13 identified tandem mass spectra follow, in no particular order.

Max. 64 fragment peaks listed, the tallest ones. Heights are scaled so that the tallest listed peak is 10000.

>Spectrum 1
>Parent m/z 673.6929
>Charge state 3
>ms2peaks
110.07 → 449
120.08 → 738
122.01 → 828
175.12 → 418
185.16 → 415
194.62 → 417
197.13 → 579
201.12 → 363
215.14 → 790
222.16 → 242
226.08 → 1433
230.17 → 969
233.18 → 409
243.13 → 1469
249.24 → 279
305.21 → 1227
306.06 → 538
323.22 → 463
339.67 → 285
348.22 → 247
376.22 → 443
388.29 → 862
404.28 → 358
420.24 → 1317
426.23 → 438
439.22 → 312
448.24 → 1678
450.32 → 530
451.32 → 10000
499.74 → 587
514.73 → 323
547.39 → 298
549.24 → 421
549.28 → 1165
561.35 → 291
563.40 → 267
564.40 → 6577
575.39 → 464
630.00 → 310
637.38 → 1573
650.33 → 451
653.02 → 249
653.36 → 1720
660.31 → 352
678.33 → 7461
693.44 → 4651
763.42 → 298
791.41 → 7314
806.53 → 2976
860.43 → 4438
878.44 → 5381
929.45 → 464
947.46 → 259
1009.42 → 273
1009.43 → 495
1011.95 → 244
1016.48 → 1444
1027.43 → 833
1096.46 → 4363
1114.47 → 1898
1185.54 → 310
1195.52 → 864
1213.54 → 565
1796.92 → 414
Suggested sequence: [+304.2071]-DEELSC[+45.9877]SVLELK[+304.2071] - high
Precursor neutral mass: 2018.057 Da
Marked peaks: 451.32 [y1], 678.33 [b3], 791.41 [b4], 564.40 [y2], 878.44 [b5], 693.44 [y3], 860.43 [b5-H2O], 1096.46 [b7-H2O], 806.53 [y4], 1114.47 [b7], 243.13 [internal-EL], 420.24 [b1], 305.21 [tag ion], 549.28 [b2], 1195.52 [b8-H2O], 1027.43 [b6], 215.14 [internal-EL-CO], 1213.54 [b8], 1009.43 [b6-H2O], 650.33 [a3], 201.12 [internal-LS], 660.31 [b3-H2O], 1185.54 [a8], 763.42 [a4]

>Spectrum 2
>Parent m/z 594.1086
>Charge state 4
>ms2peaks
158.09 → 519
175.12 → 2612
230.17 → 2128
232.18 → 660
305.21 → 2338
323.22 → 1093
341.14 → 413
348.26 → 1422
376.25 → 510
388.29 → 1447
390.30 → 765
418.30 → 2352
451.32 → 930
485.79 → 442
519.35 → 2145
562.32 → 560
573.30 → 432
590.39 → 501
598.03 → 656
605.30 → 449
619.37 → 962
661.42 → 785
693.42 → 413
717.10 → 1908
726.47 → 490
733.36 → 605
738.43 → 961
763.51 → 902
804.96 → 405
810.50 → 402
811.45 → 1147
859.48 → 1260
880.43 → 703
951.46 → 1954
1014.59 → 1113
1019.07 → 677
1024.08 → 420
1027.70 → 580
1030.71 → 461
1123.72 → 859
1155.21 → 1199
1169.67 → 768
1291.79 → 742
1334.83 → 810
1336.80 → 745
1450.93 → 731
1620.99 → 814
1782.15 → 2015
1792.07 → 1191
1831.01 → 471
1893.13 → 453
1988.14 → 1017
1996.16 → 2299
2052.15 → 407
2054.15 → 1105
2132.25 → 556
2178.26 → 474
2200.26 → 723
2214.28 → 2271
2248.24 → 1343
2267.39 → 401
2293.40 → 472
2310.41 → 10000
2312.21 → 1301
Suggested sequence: (+304.21)-ITPQDK(+304.21)QTM(+15.99)VK(+304.21)R - high
Mods: a TMTpro tag on the N-terminus, a TMTpro tag on K6, oxidation on M9 and a TMTpro tag on K11
Matched intensity: 19%
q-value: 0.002
Precursor neutral mass: 2372.405 Da
Order not shown by the fragments: P3-D5, Q7-K11
Marked peaks: 175.12 [y1], 418.30 [b1], 305.21 [tag ion], 519.35 [b2], 859.48 [b5], 390.30 [a1], 1291.79 [b6], 1450.93 [y7-CH4SO], 158.09 [y1-NH3], 590.39 [y2-NH3]

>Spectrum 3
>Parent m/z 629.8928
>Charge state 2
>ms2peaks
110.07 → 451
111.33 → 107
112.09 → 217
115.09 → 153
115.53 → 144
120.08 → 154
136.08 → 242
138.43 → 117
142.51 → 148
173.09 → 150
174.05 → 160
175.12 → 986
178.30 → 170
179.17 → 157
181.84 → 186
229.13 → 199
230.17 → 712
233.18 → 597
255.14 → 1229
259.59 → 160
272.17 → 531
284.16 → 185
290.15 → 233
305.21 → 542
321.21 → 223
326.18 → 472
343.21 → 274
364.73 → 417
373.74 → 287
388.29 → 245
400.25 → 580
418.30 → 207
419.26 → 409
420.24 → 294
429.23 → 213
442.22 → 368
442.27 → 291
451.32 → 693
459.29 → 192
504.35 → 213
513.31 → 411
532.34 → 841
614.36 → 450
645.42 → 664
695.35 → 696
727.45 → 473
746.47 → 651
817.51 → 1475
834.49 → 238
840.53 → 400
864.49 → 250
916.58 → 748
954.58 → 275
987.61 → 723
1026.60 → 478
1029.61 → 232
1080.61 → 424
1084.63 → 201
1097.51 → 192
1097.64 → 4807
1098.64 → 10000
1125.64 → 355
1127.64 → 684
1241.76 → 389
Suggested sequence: (+304.21)-NLITAVAPR - very high
Mods: a TMTpro tag on the N-terminus
Matched intensity: 30%
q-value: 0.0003
Precursor neutral mass: 1257.771 Da
Order not shown by the fragments: none
Marked peaks: 817.51 [b5], 255.14 [y2-NH3], 175.12 [y1], 532.34 [b2], 916.58 [b6], 987.61 [b7], 645.42 [b3], 746.47 [b4], 305.21 [tag ion], 272.17 [y2], 727.45 [y7], 326.18 [y3-NH3], 614.36 [y6], 513.31 [y5], 419.26 [b1], 840.53 [y8], 442.27 [y4], 343.21 [y3], 112.09 [imm(R-NH3)], 504.35 [a2]

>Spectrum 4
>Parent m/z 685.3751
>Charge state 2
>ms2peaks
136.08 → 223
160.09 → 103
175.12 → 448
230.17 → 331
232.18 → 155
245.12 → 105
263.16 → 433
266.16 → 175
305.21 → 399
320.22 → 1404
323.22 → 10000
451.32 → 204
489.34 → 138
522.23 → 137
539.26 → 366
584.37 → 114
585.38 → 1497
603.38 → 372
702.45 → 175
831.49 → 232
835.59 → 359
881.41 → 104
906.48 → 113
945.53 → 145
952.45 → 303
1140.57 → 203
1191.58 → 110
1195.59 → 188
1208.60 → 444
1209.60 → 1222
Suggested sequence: (+304.21)-LANVENYSR - very high
Mods: a TMTpro tag on the N-terminus
Matched intensity: 16%
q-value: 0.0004
Precursor neutral mass: 1368.736 Da
Order not shown by the fragments: Y7-S8
Marked peaks: 175.12 [y1], 305.21 [tag ion], 603.38 [b3], 539.26 [y4], 952.45 [y8], 831.49 [b5], 136.08 [imm(Y)], 702.45 [b4], 945.53 [b6], 489.34 [b2], 522.23 [y4-NH3], 245.12 [y2-NH3], 881.41 [y7]

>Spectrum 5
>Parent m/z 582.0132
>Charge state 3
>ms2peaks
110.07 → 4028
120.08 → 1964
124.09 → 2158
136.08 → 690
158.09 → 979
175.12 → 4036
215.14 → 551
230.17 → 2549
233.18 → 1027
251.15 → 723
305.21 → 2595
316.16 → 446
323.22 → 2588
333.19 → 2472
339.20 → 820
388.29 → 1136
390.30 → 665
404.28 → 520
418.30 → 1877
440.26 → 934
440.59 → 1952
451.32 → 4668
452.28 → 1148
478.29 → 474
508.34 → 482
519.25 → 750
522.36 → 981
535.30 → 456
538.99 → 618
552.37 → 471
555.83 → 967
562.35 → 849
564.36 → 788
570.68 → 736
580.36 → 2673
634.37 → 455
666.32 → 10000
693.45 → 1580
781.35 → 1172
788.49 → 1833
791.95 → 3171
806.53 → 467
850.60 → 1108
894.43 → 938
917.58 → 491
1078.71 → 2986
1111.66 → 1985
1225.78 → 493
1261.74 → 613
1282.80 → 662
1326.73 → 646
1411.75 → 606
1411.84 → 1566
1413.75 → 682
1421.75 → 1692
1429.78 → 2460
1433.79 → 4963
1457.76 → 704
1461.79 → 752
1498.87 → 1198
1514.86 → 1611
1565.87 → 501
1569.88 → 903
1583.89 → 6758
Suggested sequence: (+304.21)-LK(+304.21)IDFGESAR - very high
Mods: a TMTpro tag on the N-terminus and a TMTpro tag on K2
Matched intensity: 35%
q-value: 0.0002
Precursor neutral mass: 1743.018 Da
Order not shown by the fragments: none
Marked peaks: 666.32 [y6], 175.12 [y1], 1078.71 [b4], 305.21 [tag ion], 333.19 [y3], 120.08 [imm(F)], 418.30 [b1], 1411.84 [b7], 1498.87 [b8], 781.35 [y7], 850.60 [b2], 158.09 [y1-NH3], 894.43 [y8], 519.25 [y5], 390.30 [a1], 1282.80 [b6], 1326.73 [y9], 1225.78 [b5], 316.16 [y3-NH3]

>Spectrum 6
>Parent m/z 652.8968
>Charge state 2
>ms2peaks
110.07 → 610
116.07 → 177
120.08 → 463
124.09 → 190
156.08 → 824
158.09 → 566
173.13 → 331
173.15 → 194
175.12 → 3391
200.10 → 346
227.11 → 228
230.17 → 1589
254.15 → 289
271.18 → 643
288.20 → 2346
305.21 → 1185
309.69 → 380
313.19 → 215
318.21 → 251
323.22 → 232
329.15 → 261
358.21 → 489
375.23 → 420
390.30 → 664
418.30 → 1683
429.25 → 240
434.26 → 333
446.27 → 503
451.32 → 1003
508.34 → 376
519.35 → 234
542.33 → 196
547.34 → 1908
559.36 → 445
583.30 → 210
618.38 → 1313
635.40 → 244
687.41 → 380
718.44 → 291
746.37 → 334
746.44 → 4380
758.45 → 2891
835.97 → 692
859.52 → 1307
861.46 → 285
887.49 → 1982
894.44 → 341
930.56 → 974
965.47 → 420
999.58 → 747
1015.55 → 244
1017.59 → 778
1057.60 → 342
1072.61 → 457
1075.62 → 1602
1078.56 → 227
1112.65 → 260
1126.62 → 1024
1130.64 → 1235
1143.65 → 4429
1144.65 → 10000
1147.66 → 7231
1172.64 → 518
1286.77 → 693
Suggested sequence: (+304.21)-LEAQLASLR - very high
Mods: a TMTpro tag on the N-terminus
Matched intensity: 45%
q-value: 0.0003
Precursor neutral mass: 1303.779 Da
Order not shown by the fragments: none
Marked peaks: 746.44 [b4], 175.12 [y1], 758.45 [y7], 288.20 [y2], 887.49 [y8], 547.34 [b2], 418.30 [b1], 618.38 [b3], 859.52 [b5], 305.21 [tag ion], 930.56 [b6], 1017.59 [b7], 999.58 [b7-H2O], 390.30 [a1], 271.18 [y2-NH3], 158.09 [y1-NH3], 446.27 [y4], 358.21 [y3-NH3], 559.36 [y5], 375.23 [y3], 687.41 [y6], 200.10 [internal-AQ], 718.44 [a4], 329.15 [internal-EAQ], 1112.65 [b8-H2O], 429.25 [y4-NH3], 519.35 [a2], 313.19 [internal-AQL], 542.33 [y5-NH3]

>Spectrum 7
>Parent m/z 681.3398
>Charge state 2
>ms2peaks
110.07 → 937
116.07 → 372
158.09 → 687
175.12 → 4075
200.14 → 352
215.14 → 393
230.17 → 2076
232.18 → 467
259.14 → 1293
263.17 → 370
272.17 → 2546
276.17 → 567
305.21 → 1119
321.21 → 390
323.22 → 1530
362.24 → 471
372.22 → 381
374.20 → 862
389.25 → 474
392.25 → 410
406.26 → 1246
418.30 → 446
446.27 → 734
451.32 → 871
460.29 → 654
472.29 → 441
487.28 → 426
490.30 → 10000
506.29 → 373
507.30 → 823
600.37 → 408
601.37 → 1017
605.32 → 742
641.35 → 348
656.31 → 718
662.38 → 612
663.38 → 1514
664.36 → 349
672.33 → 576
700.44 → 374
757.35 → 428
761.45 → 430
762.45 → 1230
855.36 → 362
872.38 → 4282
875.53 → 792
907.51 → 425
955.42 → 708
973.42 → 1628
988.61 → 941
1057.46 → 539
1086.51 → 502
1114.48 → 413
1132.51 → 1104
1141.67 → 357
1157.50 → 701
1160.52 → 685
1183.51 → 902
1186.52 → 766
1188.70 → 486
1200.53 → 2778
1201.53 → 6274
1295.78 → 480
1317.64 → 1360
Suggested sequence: [+304.2071]-TTC[+45.9877]TDTLTR - high
Precursor neutral mass: 1360.665 Da
Marked peaks: 490.30 [y4], 872.38 [b5], 175.12 [y1], 973.42 [b6], 259.14 [y2-NH3], 406.26 [b1], 305.21 [tag ion], 605.32 [y5], 656.31 [b3], 955.42 [b6-H2O], 158.09 [y1-NH3], 672.33 [prec-H2O++], 276.17 [y2], 1086.51 [b7], 389.25 [y3], 472.29 [y4-H2O], 757.35 [b4], 215.14 [internal-TL], 372.22 [y3-NH3], 855.36 [y7]

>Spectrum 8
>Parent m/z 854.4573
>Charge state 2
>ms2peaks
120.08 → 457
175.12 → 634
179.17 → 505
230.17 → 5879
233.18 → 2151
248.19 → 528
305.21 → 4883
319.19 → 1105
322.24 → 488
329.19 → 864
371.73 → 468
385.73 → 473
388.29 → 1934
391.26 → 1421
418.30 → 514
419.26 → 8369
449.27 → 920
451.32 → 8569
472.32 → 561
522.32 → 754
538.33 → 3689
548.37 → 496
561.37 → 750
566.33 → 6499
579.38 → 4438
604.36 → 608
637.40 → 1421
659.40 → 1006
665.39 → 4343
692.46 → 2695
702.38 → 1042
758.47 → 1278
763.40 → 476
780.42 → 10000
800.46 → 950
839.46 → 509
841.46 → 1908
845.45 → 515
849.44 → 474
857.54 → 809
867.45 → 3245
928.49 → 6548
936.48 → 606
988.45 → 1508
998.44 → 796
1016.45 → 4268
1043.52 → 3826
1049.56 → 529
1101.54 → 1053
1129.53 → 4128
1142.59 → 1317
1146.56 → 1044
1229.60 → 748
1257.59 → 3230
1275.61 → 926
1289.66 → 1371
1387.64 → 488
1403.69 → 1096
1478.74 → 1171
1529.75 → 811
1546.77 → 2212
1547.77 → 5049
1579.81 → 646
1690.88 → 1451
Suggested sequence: [+304.2071]-NFVDSC[+45.9877]LQK[+304.2071] - high
Precursor neutral mass: 1706.900 Da
Marked peaks: 780.42 [b4], 451.32 [y1], 419.26 [b1], 928.49 [y5], 566.33 [b2], 305.21 [tag ion], 579.38 [y2], 665.39 [b3], 1016.45 [b6], 1129.53 [b7], 1043.52 [y6], 538.33 [a2], 867.45 [b5], 1257.59 [b8], 692.46 [y3], 841.46 [y4], 988.45 [a6], 391.26 [a1], 637.40 [a3], 1289.66 [y8], 1142.59 [y7], 1101.54 [a7], 998.44 [b6-H2O], 561.37 [y2-H2O], 1229.60 [a8], 845.45 [prec-H2O++], 839.46 [a5], 763.40 [b4-NH3], 849.44 [b5-H2O], 120.08 [imm(F)]

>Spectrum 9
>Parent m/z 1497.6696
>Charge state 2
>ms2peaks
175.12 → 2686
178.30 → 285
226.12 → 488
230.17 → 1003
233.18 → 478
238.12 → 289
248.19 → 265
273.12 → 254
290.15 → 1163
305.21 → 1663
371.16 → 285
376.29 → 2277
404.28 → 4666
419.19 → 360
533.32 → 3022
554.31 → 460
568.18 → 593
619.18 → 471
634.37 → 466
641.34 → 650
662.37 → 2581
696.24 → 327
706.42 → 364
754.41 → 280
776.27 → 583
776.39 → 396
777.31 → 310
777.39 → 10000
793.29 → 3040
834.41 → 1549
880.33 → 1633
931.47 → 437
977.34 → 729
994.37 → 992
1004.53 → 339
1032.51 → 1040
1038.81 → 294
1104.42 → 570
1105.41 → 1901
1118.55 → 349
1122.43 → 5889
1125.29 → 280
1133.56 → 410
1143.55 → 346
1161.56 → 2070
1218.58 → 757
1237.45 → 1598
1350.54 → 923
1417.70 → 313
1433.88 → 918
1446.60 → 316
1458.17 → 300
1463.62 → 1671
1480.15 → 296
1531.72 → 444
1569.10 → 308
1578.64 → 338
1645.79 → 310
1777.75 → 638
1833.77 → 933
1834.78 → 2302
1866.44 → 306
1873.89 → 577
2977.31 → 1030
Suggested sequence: [+304.2071]-VEEDGPTEGPTDILDQNSPQC[+45.9877]EDR - high
Precursor neutral mass: 2993.325 Da
Marked peaks: 777.39 [b4], 1122.43 [y9], 404.28 [b1], 793.29 [y6], 533.32 [b2], 175.12 [y1], 662.37 [b3], 376.29 [a1], 1161.56 [b8], 1105.41 [y9-NH3], 1463.62 [y12], 305.21 [tag ion], 880.33 [y7], 1237.45 [y10], 834.41 [b5], 290.15 [y2], 1032.51 [b7], 994.37 [y8], 1833.77 [y16], 1350.54 [y11], 1218.58 [b9], 977.34 [y8-NH3], 568.18 [y4], 776.27 [y6-NH3], 1104.42 [y9-H2O], 226.12 [internal-PQ], 619.18 [internal-PQC[+45.9877]ED], 634.37 [a3], 1531.72 [b12], 931.47 [b6], 1133.56 [a8], 419.19 [y3], 1143.55 [b8-H2O], 1004.53 [a7], 1578.64 [y13], 696.24 [y5], 1446.60 [y12-NH3], 371.16 [internal-DGPT], 273.12 [y2-NH3]

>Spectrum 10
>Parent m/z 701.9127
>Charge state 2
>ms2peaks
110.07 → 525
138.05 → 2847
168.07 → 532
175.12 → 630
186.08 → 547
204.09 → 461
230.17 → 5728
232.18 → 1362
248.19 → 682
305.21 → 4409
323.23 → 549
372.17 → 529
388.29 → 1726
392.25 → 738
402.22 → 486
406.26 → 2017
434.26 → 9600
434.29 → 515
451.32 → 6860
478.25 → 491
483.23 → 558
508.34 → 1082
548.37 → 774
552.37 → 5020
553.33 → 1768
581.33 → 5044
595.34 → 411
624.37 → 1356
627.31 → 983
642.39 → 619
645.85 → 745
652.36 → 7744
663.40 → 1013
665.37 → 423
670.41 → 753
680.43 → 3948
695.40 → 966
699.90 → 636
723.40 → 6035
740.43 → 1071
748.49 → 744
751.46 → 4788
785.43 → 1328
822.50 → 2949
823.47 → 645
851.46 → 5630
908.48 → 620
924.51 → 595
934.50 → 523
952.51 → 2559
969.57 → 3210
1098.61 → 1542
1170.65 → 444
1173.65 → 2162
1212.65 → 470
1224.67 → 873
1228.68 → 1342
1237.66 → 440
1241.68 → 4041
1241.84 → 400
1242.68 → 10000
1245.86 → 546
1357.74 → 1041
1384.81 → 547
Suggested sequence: (+304.21)-EFAAQTK(+304.21) - very high
Mods: a TMTpro tag on the N-terminus and a TMTpro tag on K7
Matched intensity: 60%
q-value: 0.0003
Precursor neutral mass: 1401.811 Da
Order not shown by the fragments: none
Marked peaks: 434.26 [b1], 652.36 [b3], 451.32 [y1], 723.40 [b4], 851.46 [b5], 581.33 [b2], 552.37 [y2], 751.46 [y4], 305.21 [tag ion], 680.43 [y3], 969.57 [y6], 822.50 [y5], 952.51 [b6], 406.26 [a1], 553.33 [a2], 624.37 [a3], 663.40 [y3-NH3], 695.40 [a4], 823.47 [a5], 924.51 [a6], 934.50 [b6-H2O], 434.29 [y1-NH3]

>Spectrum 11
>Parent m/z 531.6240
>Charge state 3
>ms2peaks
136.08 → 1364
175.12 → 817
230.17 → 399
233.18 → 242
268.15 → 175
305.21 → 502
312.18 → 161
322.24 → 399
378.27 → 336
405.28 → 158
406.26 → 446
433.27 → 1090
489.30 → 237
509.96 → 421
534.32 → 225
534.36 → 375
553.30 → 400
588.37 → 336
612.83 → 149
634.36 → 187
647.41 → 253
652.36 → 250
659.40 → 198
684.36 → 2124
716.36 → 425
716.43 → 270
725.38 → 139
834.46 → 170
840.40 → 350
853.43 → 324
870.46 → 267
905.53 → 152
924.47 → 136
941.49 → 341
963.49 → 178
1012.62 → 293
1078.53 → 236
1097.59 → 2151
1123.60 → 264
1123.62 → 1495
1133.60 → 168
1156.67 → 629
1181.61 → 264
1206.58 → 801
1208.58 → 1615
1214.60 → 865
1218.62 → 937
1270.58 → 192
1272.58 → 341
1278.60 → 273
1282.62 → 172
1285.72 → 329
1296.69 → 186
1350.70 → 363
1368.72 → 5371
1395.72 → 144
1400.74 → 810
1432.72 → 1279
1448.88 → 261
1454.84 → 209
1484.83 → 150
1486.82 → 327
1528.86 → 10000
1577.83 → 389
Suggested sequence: [+304.2071]-TM[+15.9949]VAGC[+45.9877]GK[+304.2071]R - high
Precursor neutral mass: 1591.850 Da
Marked peaks: 175.12 [y1], 1400.74 [b8-H2O], 305.21 [tag ion], 406.26 [b1], 553.30 [b2], 941.49 [y6], 588.37 [b3-CH4SO], 378.27 [a1], 853.43 [y5-NH3], 716.43 [b5-CH4SO], 870.46 [y5], 1123.60 [y8-CH4SO], 647.41 [y3-NH3], 652.36 [b3], 489.30 [b2-CH4SO], 659.40 [b4-CH4SO], 634.36 [b3-H2O], 924.47 [y6-NH3]

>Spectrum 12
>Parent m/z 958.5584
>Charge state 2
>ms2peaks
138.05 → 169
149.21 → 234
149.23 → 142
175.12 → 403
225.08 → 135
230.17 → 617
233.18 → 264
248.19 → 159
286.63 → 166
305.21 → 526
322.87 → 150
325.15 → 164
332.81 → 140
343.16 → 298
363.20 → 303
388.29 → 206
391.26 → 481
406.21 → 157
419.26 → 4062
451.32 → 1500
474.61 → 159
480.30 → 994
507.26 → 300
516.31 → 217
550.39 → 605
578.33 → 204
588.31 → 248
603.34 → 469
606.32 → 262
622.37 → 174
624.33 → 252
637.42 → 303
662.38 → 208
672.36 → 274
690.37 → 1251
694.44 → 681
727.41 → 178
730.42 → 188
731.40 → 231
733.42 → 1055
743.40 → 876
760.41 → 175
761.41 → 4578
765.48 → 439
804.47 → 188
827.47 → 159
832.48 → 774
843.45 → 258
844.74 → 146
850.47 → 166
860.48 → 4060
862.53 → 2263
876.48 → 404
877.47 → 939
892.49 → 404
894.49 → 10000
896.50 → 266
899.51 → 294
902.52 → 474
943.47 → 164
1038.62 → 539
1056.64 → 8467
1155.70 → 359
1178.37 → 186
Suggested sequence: (+304.21)-NPSSAVPPPAGSVK(+304.21) - very high
Mods: a TMTpro tag on the N-terminus and a TMTpro tag on K14
Matched intensity: 66%
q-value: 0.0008
Precursor neutral mass: 1915.102 Da
Order not shown by the fragments: none
Marked peaks: 1056.64 [y8], 761.41 [b5], 419.26 [b1], 860.48 [b6], 862.53 [y6], 451.32 [y1], 690.37 [b4], 733.42 [a5], 480.30 [y7++], 743.40 [b5-H2O], 832.48 [a6], 694.44 [y4], 550.39 [y2], 1038.62 [y8-H2O], 305.21 [tag ion], 391.26 [a1], 603.34 [b3], 765.48 [y5], 1155.70 [y9], 637.42 [y3], 363.20 [internal-PPPA], 507.26 [internal-PPPAGS], 343.16 [internal-PSSA], 672.36 [b4-H2O], 843.45 [b6-NH3], 516.31 [b2], 662.38 [a4]

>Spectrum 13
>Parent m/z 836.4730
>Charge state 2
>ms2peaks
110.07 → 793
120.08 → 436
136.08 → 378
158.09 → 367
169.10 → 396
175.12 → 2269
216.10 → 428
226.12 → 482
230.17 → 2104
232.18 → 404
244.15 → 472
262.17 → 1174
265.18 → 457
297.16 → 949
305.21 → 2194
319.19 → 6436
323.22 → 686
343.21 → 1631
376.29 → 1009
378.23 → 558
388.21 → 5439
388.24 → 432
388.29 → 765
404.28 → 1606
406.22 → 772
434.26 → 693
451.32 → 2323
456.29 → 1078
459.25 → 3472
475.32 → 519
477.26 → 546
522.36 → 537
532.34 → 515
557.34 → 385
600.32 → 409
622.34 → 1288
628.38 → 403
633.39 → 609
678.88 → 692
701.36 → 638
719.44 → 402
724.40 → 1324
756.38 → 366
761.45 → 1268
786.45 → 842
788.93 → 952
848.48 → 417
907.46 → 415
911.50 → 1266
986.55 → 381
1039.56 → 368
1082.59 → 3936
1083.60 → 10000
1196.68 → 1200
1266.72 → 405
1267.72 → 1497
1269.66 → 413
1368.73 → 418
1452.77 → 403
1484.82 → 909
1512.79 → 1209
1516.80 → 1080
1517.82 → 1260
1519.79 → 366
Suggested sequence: [+304.2071]-VAGTQPITC[+45.9877]K[+304.2071] - high
Precursor neutral mass: 1670.931 Da
Marked peaks: 451.32 [y1], 305.21 [tag ion], 404.28 [b1], 761.45 [b5], 911.50 [y5], 376.29 [a1], 701.36 [y3], 633.39 [b4], 475.32 [b2], 532.34 [b3], 600.32 [y2], 1039.56 [y6]

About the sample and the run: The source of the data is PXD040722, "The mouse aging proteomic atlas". The sample was obtained from Mus musculus. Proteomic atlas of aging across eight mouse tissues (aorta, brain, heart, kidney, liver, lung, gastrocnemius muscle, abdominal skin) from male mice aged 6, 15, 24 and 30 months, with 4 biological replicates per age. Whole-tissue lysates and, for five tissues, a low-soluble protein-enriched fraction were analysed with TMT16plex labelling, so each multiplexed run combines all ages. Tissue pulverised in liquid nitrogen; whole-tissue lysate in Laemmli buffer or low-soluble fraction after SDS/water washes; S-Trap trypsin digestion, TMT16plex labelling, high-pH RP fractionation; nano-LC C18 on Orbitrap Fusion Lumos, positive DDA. The digest was prepared with trypsin. Acquired on Orbitrap Fusion Lumos.